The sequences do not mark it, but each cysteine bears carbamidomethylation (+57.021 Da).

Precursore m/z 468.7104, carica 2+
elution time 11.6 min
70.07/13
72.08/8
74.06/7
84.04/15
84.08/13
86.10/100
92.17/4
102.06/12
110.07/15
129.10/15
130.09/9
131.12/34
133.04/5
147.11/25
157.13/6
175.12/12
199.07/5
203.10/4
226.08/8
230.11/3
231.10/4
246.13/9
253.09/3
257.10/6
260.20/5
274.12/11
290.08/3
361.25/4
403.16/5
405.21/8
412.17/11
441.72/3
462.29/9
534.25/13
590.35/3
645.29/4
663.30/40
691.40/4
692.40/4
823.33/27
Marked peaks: y1+ +R (175.12), y3+ +TE (405.21), y4+ +E (534.25), y5+ +E (663.30), y6+ +C (823.33), y6++ (412.17), b2+ +LC (274.12), b3+ +E (403.16), y5-H2O+ (645.29), a2+ (246.13), ET-CO internal (203.10), ET internal (231.10), CE internal (290.08), Imm-T (74.06), Imm-E-H2O (84.04), Imm-L/I (86.10), Imm-E (102.06), Imm-C(cam) (133.04)
Call: LCEETER
Estimated confidence: very strong, 99%
Modified residues: only the fixed ones
Formula: C36H61N11O16S
Mass error: +4.7 ppm
Share of listed intensity explained: 59%
Protein match: Dynamin-3 (Dnm3, Q8BZ98)
Residues: 452-458
Measured neutral mass: 935.406 Da
Likely interfering peptide: ENTQTTIK, 2+, precursor 467.75. Ions: y1+ (147.11), y2+ (260.20), y3+ (361.25), y4+ (462.29), y5+ (590.35), y6+ (691.40)

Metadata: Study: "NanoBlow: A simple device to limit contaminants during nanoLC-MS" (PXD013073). The sample was obtained from Mus musculus. Sample conditions: material: brain tryptic digest; dose: 100 ng peptide injected. Protease: trypsin. Acquisition: HCD on Q Exactive.